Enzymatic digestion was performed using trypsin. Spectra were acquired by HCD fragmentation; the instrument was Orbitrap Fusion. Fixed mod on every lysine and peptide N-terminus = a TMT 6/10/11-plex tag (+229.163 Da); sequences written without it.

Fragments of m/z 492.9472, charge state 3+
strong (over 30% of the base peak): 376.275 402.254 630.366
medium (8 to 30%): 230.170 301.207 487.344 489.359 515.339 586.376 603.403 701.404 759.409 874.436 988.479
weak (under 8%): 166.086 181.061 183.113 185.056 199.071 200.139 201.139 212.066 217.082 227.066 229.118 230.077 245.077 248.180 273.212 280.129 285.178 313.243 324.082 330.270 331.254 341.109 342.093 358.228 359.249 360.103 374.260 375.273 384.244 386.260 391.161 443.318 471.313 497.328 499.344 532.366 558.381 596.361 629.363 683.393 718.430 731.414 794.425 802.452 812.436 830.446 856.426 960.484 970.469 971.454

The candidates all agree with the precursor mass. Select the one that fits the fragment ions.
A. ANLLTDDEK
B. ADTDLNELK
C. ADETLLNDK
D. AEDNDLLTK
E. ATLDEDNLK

Which one? E, ATLDEDNLK. Matches among the b and y ions: 2 for A, 4 for B, 4 for C, 2 for D and 11 for E.

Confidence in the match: very strong
Marked peaks:
376.28: y1
630.37: b4
402.25: b2
515.34: b3
230.17: cleaved tag
489.36: y2
874.44: b6
301.21: b1
586.38: y3-NH3
759.41: b5
701.40: y4-NH3
603.40: y3
487.34: a3
988.48: b7
245.08: int DE
374.26: a2
384.24: b2-H2O
227.07: int DE-H2O
273.21: a1
731.41: a5
217.08: int DE-CO
497.33: b3-H2O
718.43: y4
230.08: int DN
960.48: a7
830.45: y5-NH3
856.43: b6-H2O
359.25: y1-NH3
970.47: b7-H2O
971.45: b7-NH3
342.09: int DED-H2O
360.10: int DED
229.12: int LD